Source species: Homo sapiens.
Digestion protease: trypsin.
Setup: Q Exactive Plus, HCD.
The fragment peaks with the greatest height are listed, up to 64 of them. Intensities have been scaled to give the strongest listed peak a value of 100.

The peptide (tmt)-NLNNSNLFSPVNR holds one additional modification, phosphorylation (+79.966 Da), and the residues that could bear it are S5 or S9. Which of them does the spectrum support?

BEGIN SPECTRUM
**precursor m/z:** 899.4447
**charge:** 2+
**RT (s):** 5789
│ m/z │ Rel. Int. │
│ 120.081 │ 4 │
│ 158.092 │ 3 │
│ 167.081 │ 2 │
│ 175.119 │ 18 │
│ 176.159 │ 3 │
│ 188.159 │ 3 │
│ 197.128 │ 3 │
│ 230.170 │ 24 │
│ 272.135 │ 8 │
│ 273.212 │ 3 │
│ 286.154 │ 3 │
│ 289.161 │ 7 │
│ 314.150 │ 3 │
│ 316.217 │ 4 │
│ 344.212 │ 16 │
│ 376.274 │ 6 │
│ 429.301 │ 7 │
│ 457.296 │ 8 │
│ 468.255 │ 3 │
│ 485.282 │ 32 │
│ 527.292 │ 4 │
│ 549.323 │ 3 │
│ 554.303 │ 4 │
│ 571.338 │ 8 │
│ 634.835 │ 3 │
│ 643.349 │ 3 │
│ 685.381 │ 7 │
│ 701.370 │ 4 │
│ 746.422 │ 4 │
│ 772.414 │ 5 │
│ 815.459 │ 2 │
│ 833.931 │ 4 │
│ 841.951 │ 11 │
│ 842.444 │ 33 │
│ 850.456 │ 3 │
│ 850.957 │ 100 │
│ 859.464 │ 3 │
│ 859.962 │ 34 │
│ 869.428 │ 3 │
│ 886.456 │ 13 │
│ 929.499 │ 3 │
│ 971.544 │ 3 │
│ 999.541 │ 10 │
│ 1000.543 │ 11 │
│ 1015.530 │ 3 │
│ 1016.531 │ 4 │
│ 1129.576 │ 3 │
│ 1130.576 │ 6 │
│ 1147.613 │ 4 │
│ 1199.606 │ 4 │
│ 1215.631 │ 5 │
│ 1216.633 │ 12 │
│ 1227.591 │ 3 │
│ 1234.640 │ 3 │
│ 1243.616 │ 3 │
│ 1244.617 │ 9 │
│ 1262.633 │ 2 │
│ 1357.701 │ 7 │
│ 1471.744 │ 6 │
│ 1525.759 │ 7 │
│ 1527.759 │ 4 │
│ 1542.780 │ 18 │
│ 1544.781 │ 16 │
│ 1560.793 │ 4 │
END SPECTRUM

The modification resides on S9; written in full, (tmt)-NLNNSNLFS(ph)PVNR. Modification at S9 explains b5 at 772.414, b6 at 886.456 and b7 at 999.541; modification at S5 does not.

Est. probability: 99%
What each peak is:
mz,ion
120.081,Imm-F
158.092,y1-NH3
175.119,y1
230.170,intact tag
272.135,y2-NH3
289.161,y2
316.217,a1
344.212,b1
429.301,a2
457.296,b2
468.255,y4-NH3
485.282,y4
571.338,b3
685.381,b4
701.370,y6-H3PO4
772.414,b5
850.456,p-H3PO4++
869.428,b6-NH3
886.456,b6
971.544,a7
999.541,b7
1000.543,b7 13C
1015.530,y9-H3PO4
1129.576,b8-NH3
1215.631,b9-H3PO4
1243.616,y11-H3PO4